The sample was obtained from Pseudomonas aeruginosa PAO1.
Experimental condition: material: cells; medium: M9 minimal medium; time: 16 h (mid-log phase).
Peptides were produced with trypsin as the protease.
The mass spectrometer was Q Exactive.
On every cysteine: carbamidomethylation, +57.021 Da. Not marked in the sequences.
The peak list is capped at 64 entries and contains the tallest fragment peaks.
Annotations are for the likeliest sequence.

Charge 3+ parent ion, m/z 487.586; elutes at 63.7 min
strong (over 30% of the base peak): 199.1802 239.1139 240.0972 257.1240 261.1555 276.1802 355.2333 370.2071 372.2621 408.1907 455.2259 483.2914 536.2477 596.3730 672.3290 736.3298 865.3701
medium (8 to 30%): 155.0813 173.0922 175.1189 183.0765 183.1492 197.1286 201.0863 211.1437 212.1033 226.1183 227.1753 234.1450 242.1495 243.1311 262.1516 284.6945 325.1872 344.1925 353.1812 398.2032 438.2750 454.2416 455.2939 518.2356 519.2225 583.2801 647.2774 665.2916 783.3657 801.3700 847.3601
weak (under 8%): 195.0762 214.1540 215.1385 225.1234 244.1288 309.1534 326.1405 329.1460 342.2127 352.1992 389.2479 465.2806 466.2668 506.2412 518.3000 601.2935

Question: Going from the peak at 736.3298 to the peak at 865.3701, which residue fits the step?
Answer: That is a gap of 129.0403, so it matches glutamate (E) (residue mass 129.0426).

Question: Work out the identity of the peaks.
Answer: {"y2": 261.1555, "y3": 408.1907, "y4": 536.2477, "y5": 665.2916, "y6": 736.3298, "y7": 865.3701, "b2": 227.1753, "b3": 355.2333, "b4": 483.2914, "b5": 596.3730, "y2-17": 244.1288, "y3-64": 344.1925, "y4-18": 518.2356, "y4-17": 519.2225, "y5-64": 601.2935, "y5-18": 647.2774, "y6-64": 672.3290, "y7-64": 801.3700, "y7-18": 847.3601, "b4-18": 465.2806, "b4-17": 466.2668, "a2": 199.1802, "a4": 455.2939, "int(EA-28)": 173.0922, "int(EA-18)": 183.0765, "int(EA)": 201.0863, "int(IQ-28)": 214.1540, "int(IQ)": 242.1495, "int(QQ)": 257.1240, "int(AEQ)": 329.1460, "int(IQQ)": 370.2071}

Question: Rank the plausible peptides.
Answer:
- IIQQIEAEQM[+15.9949]NK, 99%

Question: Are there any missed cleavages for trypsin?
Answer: Count: 0.

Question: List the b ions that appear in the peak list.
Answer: b2, b3, b4 and b5.